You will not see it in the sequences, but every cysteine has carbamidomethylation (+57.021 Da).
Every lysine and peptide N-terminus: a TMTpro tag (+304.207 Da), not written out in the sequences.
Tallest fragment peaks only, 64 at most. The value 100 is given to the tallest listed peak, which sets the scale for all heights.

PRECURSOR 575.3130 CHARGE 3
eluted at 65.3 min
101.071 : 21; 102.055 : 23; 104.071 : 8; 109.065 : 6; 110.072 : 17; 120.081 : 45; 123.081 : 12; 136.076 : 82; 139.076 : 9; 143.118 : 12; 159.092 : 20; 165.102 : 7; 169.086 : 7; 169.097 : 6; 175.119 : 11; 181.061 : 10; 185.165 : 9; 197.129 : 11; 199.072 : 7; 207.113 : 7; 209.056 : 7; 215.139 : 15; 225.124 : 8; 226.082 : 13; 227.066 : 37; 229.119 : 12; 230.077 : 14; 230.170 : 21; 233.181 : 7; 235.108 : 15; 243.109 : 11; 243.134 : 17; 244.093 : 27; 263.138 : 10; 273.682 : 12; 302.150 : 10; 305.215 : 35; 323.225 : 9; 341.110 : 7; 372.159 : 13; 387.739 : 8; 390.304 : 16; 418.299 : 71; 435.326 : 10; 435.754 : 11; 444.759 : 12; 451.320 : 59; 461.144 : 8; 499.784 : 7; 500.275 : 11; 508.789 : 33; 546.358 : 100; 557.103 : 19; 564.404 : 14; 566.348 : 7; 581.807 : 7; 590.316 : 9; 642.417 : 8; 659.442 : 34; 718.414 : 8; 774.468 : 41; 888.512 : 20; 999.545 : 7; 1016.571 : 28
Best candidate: LQLDNQYAVLEN, almost certain, 99%
Modifications: only the fixed ones | Explained intensity: 43% | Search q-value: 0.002
Peak annotations: b2 (546.358); Y immonium (136.076); b1 (418.299); b4 (774.468); cleaved tag (305.215); b3 (659.442); b6 (1016.571); y2-H2O (244.093); E immonium (102.055); Q immonium (101.071); b5 (888.512); a1 (390.304); b3-NH3 (642.417); b6-NH3 (999.545)

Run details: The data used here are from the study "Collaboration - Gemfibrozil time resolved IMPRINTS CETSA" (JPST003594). This one is from Homo sapiens. Recorded for this sample: strain: PC3; fraction: 7. Digestion: trypsin. MS instrument: Q Exactive | fragmentation: HCD.